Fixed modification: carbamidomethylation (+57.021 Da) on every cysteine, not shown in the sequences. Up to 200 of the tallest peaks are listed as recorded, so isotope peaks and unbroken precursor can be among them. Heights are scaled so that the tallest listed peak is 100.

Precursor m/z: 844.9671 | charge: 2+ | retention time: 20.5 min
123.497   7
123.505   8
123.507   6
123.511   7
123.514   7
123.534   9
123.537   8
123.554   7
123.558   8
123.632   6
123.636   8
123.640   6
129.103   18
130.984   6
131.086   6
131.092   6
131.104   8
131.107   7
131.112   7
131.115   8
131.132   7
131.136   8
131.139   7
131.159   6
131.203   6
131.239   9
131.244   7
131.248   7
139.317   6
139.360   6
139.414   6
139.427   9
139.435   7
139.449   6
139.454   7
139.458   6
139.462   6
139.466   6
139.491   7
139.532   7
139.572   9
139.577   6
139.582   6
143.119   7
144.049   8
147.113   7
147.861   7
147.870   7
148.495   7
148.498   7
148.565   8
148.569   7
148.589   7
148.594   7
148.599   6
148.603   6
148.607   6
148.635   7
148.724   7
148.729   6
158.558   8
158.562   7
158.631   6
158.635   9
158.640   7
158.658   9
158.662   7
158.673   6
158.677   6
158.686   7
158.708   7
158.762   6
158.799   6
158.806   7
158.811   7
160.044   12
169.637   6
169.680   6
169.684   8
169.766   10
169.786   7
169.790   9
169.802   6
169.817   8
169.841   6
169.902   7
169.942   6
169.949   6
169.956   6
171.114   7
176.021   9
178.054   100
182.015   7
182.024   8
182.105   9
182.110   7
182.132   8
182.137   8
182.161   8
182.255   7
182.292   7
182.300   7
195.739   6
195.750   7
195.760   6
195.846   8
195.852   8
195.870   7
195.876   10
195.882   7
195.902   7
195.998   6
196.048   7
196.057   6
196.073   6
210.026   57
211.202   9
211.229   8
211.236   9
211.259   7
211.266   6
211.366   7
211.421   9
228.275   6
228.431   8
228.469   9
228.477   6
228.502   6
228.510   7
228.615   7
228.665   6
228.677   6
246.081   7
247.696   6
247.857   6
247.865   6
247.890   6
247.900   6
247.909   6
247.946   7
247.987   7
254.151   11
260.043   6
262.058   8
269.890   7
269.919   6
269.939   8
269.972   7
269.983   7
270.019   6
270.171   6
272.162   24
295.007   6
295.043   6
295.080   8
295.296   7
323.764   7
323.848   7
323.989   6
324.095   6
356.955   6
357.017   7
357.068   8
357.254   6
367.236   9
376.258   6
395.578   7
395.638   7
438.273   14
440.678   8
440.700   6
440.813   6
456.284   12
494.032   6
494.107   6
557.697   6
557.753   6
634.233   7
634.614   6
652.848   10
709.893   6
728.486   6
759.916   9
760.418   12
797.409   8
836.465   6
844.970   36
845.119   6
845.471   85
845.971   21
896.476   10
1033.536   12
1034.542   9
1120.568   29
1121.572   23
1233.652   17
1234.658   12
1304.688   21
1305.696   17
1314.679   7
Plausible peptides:
- GITIAISHVEYETKK [0.99]
PTMs: none
Elemental formula: C76H125N19O24
Precursor error: +3.1 ppm
Share of listed intensity explained: 19%
Backbone bonds with an ion: 10 of 14
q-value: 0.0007
Observed mass: 1687.920 Da
Residues whose order the peaks leave open: G1-I2, E10-E12, T13-K14
Ion assignments: 129.103 y_1-H2O, 143.119 a_2, 147.113 y_1, 171.114 b_2, 254.151 b_3-H2O, 272.162 b_3, 367.236 b_4-H2O, 376.258 y_3, 438.273 b_5-H2O, 456.284 b_5, 652.848 y_11(2+), 759.916 y_13(2+), 760.418 y_13(2+) 13C, 797.409 y_6, 844.970 precursor(2+), 896.476 y_7, 1033.536 y_8, 1034.542 y_8 13C, 1120.568 y_9, 1121.572 y_9 13C, 1233.652 y_10, 1234.658 y_10 13C, 1304.688 y_11, 1305.696 y_11 13C

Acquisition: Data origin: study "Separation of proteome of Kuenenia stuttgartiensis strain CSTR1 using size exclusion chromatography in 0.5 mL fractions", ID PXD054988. Sample source (organism): Candidatus Kuenenia stuttgartensis. French press lysis, SEC (Superdex 200, 100 mM ammonium bicarbonate), GAPDH internal standard, DTT/IAA, trypsin digestion, C18 desalting, nano-LC-MS/MS on Orbitrap Fusion, 60 min gradient. The sample: run type: fraction series; strain: CSTR1; material: cell extract; extract: size exclusion fraction F18 (0.5 mL); fraction: F18. Protease: trypsin. The mass spectrometer used was Orbitrap Fusion, with HCD as the fragmentation method.